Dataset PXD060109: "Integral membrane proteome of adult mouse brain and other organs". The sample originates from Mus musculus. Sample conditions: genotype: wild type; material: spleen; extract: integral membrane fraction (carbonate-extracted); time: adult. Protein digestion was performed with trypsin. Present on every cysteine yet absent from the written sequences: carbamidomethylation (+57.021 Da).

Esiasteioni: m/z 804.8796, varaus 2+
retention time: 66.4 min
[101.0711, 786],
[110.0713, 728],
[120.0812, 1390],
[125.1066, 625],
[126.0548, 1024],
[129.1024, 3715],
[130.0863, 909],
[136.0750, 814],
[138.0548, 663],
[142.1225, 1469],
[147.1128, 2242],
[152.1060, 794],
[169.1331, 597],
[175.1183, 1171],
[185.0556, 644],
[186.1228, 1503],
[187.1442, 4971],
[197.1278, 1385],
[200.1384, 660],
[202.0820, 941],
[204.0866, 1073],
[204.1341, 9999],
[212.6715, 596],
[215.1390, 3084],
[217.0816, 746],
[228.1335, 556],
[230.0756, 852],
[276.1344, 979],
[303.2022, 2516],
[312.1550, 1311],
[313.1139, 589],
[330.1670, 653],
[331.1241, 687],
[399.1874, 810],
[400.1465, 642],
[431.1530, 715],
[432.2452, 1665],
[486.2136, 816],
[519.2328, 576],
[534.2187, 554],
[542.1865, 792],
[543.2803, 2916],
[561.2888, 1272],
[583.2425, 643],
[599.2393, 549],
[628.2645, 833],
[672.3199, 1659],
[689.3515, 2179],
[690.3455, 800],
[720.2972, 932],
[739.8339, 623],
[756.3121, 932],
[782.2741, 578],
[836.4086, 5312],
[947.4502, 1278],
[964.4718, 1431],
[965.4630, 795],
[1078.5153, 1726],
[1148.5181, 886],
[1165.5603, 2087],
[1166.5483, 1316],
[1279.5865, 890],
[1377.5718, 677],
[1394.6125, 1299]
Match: LTDNSNQFQT(fo)EVGK, 0.90
Bond coverage: 12 of 13 | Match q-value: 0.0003 | Taxon: Mus musculus
Peak annotations: [(204.13, "y2"), (836.41, "y7"), (187.14, "a2"), (129.10, "y1-H2O"), (215.14, "b2"), (543.28, "y5-H2O"), (303.20, "y3"), (147.11, "y1"), (689.35, "y6"), (1165.56, "y10"), (1078.52, "y9"), (432.25, "y4"), (672.32, "y6-NH3"), (186.12, "y2-H2O"), (964.47, "y8"), (120.08, "Imm-F"), (197.13, "b2-H2O"), (312.16, "b3-H2O"), (1394.61, "y12"), (947.45, "y8-NH3"), (561.29, "y5"), (276.13, "int. QF"), (202.08, "int. NS"), (756.31, "b7-NH3"), (130.09, "y1-NH3"), (1279.59, "y11"), (1148.52, "y10-NH3"), (230.08, "int. DN"), (628.26, "b6-NH3"), (101.07, "Imm-Q"), (217.08, "int. TD"), (431.15, "int. DNSN"), (331.12, "int. TDN"), (330.17, "b3"), (313.11, "int. TDN-H2O"), (534.22, "int. FQT(fo)E")]